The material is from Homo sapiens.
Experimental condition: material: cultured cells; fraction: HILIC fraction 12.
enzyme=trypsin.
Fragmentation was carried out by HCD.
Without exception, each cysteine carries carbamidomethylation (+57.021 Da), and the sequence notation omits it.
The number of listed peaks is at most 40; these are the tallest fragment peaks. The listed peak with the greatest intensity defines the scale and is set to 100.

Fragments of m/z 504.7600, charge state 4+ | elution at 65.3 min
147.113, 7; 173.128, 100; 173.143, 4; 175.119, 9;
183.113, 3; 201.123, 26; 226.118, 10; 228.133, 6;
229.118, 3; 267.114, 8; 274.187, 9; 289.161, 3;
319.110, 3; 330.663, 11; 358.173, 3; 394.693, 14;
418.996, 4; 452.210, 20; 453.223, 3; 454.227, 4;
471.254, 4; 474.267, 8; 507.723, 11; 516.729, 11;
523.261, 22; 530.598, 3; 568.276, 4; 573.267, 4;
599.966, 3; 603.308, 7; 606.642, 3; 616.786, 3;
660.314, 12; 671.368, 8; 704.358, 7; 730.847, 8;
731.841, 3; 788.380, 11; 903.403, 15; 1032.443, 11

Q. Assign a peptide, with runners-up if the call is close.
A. SLLNKDLSLEN[+0.9840]GAHAYNR
Probability: 99%

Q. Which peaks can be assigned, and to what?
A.
ion	m/z
a2+	173.128
y1+	175.119
b2-H2O+	183.113
b2+	201.123
internal LN	228.133
internal DL	229.118
y2+	289.161
y5++	330.663
internal NKD	358.173
y7++	394.693
y8++	452.210
internal LNKD	471.254
y9-H2O++	507.723
y9++	516.729
y4+	523.261
y15+++	568.276
y10++	573.267
y11++	616.786
y5+	660.314
b6+	671.368
y13++	730.847
y7+	788.380
y8+	903.403
y9+	1032.443

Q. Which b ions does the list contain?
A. b2 and b6.

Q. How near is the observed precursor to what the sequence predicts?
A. +1.8 ppm, based on a calculated m/z of 504.7591.

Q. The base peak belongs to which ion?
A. m/z 173.128 = a2+; the first 2 residues (SL), charge 1+, minus CO.

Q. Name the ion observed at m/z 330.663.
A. m/z 330.663 is identified as y5++, representing the last 5 residues (HAYNR), charge 2+.